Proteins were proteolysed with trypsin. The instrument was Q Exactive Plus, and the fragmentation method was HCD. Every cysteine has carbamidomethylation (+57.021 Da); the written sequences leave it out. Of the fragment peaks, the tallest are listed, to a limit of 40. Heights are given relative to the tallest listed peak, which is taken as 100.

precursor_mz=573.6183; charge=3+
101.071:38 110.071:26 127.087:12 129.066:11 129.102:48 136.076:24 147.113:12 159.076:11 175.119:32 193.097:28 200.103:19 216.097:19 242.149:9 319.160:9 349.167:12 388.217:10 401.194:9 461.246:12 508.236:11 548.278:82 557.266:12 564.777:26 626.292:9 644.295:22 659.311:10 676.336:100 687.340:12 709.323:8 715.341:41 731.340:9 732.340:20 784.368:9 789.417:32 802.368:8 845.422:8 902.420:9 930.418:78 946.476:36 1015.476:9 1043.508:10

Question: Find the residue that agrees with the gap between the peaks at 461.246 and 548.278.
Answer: Gap of 87.032 observed, consistent with residue mass 87.032 for serine (S).

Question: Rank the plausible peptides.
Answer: RAAEESASQIQSSAQR
Posterior probability: 99%

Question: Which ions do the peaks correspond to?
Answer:
676.34,y6
548.28,y5
930.42,b9
715.34,b7
101.07,Q immonium
789.42,y7
175.12,y1
644.30,b6
216.10,int(SQ)
200.10,int(AQ)
687.34,a7
557.27,b5
461.25,y4
349.17,b7-H2O^2
159.08,int(SA)
659.31,y6-NH3
1043.51,b10
626.29,b6-H2O
242.15,int(QI)
784.37,b8-H2O
802.37,b8

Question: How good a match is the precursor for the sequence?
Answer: The deviation from the calculated m/z of 573.6187 is -0.7 ppm.